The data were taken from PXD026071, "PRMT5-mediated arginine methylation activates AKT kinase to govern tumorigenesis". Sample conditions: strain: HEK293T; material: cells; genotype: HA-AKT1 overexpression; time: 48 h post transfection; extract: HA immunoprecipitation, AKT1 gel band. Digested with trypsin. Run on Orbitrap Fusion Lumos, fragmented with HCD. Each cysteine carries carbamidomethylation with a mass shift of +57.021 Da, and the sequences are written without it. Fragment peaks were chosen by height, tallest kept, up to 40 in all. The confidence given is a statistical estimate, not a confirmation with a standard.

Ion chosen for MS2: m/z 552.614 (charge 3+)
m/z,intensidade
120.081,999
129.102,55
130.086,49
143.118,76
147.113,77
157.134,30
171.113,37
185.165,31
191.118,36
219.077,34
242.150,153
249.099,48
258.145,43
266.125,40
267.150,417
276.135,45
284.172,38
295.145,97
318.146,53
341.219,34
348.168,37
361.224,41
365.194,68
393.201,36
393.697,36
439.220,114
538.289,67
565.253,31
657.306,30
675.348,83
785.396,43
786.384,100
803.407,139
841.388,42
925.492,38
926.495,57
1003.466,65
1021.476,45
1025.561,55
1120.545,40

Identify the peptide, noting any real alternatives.
FFAGIVW(+31.99)QHVYEK (prob. 90%)

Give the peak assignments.
120.081: Imm-F | 129.102: y_1-H2O | 130.086: y_1-NH3 | 143.118: int(GI-CO) | 147.113: y_1 | 171.113: int(GI) | 242.150: int(AGI) | 258.145: y_2-H2O | 266.125: int(QH) | 267.150: a_2 | 276.135: int(FAG) | 295.145: b_2 | 318.146: int(VW(+31.99)) | 341.219: int(AGIV) | 348.168: b_3-H2O | 365.194: int(QHV) | 393.201: y_6-H2O 2+ | 393.697: y_6-NH3 2+ | 439.220: y_3 | 538.289: y_4 | 675.348: y_5 | 785.396: y_6-H2O | 786.384: y_6-NH3 | 803.407: y_6 | 1003.466: y_7-H2O | 1021.476: y_7 | 1120.545: y_8